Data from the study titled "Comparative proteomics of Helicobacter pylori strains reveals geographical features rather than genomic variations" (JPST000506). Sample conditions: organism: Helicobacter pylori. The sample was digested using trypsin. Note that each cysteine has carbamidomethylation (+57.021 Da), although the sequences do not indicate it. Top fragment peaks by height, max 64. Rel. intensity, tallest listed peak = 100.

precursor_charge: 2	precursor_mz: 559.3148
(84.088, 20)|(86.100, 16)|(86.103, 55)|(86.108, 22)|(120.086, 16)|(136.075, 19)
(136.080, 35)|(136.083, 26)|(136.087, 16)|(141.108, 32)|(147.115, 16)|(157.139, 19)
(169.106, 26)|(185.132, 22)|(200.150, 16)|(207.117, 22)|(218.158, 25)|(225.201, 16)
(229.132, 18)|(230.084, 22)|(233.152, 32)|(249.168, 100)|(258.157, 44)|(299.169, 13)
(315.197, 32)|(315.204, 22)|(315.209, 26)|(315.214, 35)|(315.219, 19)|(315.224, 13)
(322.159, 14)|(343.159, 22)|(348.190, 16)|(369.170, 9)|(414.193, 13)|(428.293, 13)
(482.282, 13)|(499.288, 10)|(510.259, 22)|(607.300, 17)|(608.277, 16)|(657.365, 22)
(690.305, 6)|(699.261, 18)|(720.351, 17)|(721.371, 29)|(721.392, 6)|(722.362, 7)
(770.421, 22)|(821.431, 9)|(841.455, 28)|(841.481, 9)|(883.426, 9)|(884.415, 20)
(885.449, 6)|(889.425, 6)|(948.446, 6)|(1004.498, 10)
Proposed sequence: IYALDNLPAK
Probability correct: 0.99
Modifications: none
Chemical formula: C52H84N12O15
Error: -2.6 ppm
Intensity explained: 24%
Organism: Helicobacter pylori
What each peak is: 86.100 is imm. L/I; 136.075 is imm. Y; 147.115 is y1; 218.158 is y2; 249.168 is a2; 315.204 is y3; 343.159 is LDN internal; 348.190 is b3; 428.293 is y4; 657.365 is y6; 841.481 is y8